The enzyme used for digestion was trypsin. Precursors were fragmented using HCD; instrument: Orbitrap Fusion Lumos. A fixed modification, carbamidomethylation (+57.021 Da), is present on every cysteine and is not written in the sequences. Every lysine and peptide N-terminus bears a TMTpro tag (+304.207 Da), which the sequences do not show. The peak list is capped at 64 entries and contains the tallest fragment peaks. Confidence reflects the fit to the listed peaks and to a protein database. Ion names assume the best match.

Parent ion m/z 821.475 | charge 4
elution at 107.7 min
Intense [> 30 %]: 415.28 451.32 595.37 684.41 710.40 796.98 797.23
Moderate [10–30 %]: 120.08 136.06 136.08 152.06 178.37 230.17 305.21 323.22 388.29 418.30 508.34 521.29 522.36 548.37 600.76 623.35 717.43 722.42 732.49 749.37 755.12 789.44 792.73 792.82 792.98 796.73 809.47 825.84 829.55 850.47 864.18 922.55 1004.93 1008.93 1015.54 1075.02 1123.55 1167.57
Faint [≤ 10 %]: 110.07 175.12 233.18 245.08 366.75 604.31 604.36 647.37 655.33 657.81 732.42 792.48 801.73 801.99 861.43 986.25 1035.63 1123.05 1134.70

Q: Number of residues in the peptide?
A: 18 residues long.

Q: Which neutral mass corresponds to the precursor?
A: A neutral mass of 3281.871 Da follows from (m/z − 1.00728) × 4.

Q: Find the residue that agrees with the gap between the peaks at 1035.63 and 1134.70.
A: The difference is 99.07, which corresponds to valine (V), residue mass 99.07.

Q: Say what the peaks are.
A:
305.21 intact tag
451.32 y1
508.34 y2
521.29 b2
595.37 y3
647.37 b6-H3PO4(2+)
710.40 y4
796.98 precursor-H3PO4(4+)
797.23 precursor-H3PO4(4+) 13C
809.47 y5
861.43 b5-H3PO4
922.55 y6
1035.63 y7
1134.70 y8

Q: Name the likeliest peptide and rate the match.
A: TDS[Phospho]RDKPLKDVIIVDSGK
Match confidence: highly likely, 90%
Other contenders: T[Phospho]DSRDKPLKDVIIVDSGK [less likely, 10%]

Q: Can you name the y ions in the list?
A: y1, y2, y3, y4, y5, y6, y7 and y8.

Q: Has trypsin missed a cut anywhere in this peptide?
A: Yes; the enzyme missed 2, after R4 and K9.

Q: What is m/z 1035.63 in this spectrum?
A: m/z 1035.63 is labelled y7, which refers to the last 7 residues (IIVDSGK), charge 1+.

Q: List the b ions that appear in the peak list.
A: b2.